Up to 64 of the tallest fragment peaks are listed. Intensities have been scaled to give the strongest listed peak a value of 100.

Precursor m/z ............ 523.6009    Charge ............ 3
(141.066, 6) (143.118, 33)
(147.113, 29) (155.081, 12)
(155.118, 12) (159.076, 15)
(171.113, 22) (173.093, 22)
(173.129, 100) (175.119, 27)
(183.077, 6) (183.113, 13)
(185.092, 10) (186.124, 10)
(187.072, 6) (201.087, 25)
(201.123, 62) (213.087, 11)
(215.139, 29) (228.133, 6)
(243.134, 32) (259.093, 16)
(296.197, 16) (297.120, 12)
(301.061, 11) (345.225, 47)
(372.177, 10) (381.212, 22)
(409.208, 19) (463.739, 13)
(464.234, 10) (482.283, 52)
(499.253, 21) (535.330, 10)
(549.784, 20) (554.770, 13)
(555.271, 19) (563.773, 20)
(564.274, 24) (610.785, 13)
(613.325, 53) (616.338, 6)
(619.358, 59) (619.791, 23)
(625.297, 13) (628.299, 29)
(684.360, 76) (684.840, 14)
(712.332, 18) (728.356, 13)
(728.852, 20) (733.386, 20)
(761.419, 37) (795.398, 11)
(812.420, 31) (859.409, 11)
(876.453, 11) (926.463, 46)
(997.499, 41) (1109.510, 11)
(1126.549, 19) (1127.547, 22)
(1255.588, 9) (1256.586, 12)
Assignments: 143.118 is internal GL-CO | 171.113 is internal GL | 173.093 is internal EA-CO | 173.129 is a(2) | 175.119 is y(1) | 183.077 is internal EA-H2O | 183.113 is b(2)-H2O | 201.087 is internal EA | 201.123 is b(2) | 215.139 is internal LE-CO | 243.134 is internal LE | 259.093 is internal EE | 296.197 is b(3)-H2O | 345.225 is y(3) | 372.177 is internal LEE | 463.739 is y(8) 2+ | 482.283 is y(4) | 499.253 is y(9) 2+ | 554.770 is y(10)-H2O 2+ | 563.773 is y(10) 2+ | 564.274 is y(10) 2+ 13C | 613.325 is y(5) | 628.299 is y(11) 2+ | 684.360 is y(6) | 684.840 is y(12) 2+ | 728.356 is y(13) 2+ | 728.852 is y(13) 2+ 13C | 795.398 is y(7)-NH3 | 812.420 is y(7) | 926.463 is y(8) | 997.499 is y(9) | 1109.510 is y(10)-NH3 | 1126.549 is y(10) | 1127.547 is y(10) 13C | 1255.588 is y(11) | 1256.586 is y(11) 13C
What it could be:
- LSLEEANQAMHGLR	secure, 99%
Calculated monoisotopic mass: 1567.7777 Da
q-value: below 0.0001
Protein's organism: Bdellovibrio bacteriovorus
Order not fixed by the main ion series: G12-L13

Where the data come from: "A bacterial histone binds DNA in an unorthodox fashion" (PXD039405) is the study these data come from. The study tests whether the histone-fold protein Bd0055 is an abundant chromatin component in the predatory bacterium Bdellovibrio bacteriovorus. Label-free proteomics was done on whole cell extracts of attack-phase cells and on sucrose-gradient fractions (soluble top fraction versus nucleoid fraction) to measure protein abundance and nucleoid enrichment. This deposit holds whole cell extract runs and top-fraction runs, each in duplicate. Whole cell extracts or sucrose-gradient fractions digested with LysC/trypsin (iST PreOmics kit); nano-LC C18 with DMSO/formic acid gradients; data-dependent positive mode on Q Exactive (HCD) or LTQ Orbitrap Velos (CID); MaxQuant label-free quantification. Conditions of this sample: organism: Bdellovibrio bacteriovorus; material: cells; extract: whole cell extract; method: Q Exactive, HCD, 120 min gradient. Proteins were subjected to digestion with trypsin. The experiment used HCD for fragmentation.